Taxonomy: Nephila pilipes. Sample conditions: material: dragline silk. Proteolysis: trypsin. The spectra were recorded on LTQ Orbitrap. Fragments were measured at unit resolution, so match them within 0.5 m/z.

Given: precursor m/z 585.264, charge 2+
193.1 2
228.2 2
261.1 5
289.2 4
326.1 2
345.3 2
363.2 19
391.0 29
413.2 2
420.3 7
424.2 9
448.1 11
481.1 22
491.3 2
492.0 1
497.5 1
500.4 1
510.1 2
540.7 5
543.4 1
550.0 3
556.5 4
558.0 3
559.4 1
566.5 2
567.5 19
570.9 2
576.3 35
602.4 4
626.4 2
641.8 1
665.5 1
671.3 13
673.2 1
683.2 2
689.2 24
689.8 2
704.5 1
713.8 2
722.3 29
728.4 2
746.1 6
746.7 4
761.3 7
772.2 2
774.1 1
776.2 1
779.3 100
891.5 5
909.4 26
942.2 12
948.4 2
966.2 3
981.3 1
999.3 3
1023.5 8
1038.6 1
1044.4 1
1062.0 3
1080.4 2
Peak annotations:
  228.2 b3
  261.1 y4
  363.2 a4
  391.0 b4
  420.3 a5
  424.2 y5
  448.1 b5
  481.1 y6
  576.3 p-H2O++
  602.4 b7
  671.3 b8-H2O
  689.2 b8
  722.3 y9
  728.4 b9-H2O
  761.3 y10-H2O
  779.3 y10
  891.5 b10-H2O
  909.4 b10
  942.2 y11
  999.3 y12
  1023.5 b12
  1080.4 b13
ID: GIGYGPGSGYGGGA
Est. probability: 0.99
PTMs: none
Elemental formula: C51H72N14O18
Protein: Major ampullate spidroin 3B variant 1 (MaSp3B1, A0A8X6QY90)
Taxon: Nephila pilipes
Measured neutral mass: 1168.513 Da
Peptide ends: one end was not made by the enzyme
Stretches of unproven order: G1-I2, P6-G7